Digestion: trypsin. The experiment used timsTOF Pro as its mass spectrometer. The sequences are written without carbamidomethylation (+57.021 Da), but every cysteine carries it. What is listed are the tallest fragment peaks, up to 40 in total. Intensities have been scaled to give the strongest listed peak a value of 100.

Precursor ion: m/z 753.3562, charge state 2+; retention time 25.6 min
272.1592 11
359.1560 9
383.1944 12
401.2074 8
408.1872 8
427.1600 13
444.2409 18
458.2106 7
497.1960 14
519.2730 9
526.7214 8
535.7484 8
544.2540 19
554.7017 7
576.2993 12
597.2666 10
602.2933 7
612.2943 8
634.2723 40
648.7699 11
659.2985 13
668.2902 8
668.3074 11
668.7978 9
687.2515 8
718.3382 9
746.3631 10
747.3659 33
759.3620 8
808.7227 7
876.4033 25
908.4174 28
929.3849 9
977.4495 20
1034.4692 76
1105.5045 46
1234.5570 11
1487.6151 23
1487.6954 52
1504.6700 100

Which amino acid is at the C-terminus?
Arginine, written R.

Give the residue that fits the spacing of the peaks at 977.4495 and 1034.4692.
gap=57.0197; residue=glycine (G); residue mass=57.0215

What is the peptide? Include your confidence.
* AVTEAGTELSNEER: 0.99

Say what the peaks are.
b3: 272.1592
int TEAG: 359.1560
b4-H2O: 383.1944
b4: 401.2074
y10-H2O^2: 544.2540
b7-H2O: 612.2943
y5: 634.2723
y12-H2O^2: 659.2985
y12^2: 668.3074
y6: 747.3659
b8: 759.3620
y7: 876.4033
y8: 977.4495
y9: 1034.4692
y10: 1105.5045
y11: 1234.5570

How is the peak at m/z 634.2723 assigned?
That peak, m/z 634.2723, is y5: the last 5 residues (SNEER), charge 1+.

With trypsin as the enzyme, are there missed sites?
None were missed.

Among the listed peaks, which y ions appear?
y5, y6, y7, y8, y9, y10, y11 and y12.